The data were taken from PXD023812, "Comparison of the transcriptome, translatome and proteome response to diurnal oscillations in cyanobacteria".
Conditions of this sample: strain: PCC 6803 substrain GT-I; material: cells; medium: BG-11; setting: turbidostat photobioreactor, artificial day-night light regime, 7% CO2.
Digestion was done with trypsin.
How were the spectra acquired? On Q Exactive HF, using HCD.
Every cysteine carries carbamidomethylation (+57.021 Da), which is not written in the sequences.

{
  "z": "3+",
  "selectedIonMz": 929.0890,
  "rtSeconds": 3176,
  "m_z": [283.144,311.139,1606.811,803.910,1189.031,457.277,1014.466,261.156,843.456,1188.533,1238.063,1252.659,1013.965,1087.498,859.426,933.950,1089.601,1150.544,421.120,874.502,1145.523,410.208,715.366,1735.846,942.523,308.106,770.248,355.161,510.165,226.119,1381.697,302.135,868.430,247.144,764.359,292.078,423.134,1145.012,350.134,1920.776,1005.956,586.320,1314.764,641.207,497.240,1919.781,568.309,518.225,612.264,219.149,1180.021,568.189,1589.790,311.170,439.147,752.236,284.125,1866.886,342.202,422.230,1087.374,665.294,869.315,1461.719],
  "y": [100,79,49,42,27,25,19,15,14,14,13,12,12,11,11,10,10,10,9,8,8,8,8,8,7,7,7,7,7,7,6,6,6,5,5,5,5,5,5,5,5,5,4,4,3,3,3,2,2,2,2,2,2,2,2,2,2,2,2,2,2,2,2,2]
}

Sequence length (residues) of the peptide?
The peptide has 22 residues.

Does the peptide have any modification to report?
None.

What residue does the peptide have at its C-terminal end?
Residue: lysine (K).

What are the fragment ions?
y2 +NK (261.156), y4 +PV (457.277), y5 +E (586.320), y6 +E (715.366), y7 +K (843.456), y7(2+) (422.230), y8 +V (942.523), y9 +F (1089.601), y10 +Y (1252.659), y11 +E (1381.697), y13 +PQ (1606.811), y13(2+) (803.910), y14 +E (1735.846), y14(2+) (868.430), y15 +M (1866.886), y15(2+) (933.950), y16(2+) +C (1013.965), y17(2+) +F (1087.498), y18(2+) +D (1145.012), y19(2+) +S (1188.533), y20(2+) +V (1238.063), b2 +YF (311.139), b3 +V (410.208), b4 +S (497.240), b5 +D (612.264), y5-H2O (568.309), y13-NH3 (1589.790), y14-H2O(2+) (859.426), y19-NH3(2+) (1180.021), a2 (283.144), int(FV-CO) (219.149), int(PQ) (226.119), int(FV) (247.144), int(VSD-H2O) (284.125), int(CM) (292.078), int(VSD) (302.135), int(FC) (308.106), int(PVN) (311.170), int(SDF) (350.134), int(EPQ) (355.161), int(CME) (421.120), int(DFC) (423.134), int(FCM) (439.147), int(SDFC) (510.165), int(PQEY) (518.225), int(FCME) (568.189), int(PQEYF) (665.294), int(PQEYFV) (764.359), y16(2+)+i (1014.466), y18(2+)+i (1145.523), y19(2+)+i (1189.031)

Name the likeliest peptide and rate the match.
YFVSDFCMEPQEYFVKEEPVNK
Conf.: 0.99

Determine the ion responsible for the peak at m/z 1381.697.
m/z 1381.697 is due to y11, that is, the last 11 residues (EYFVKEEPVNK), charge 1+.

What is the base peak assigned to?
The peak at m/z 283.144 belongs to a2, i.e. the first 2 residues (YF), charge 1+, minus CO.

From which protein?
Photosystem II extrinsic protein O (psbO, P10549), residues 67 to 88.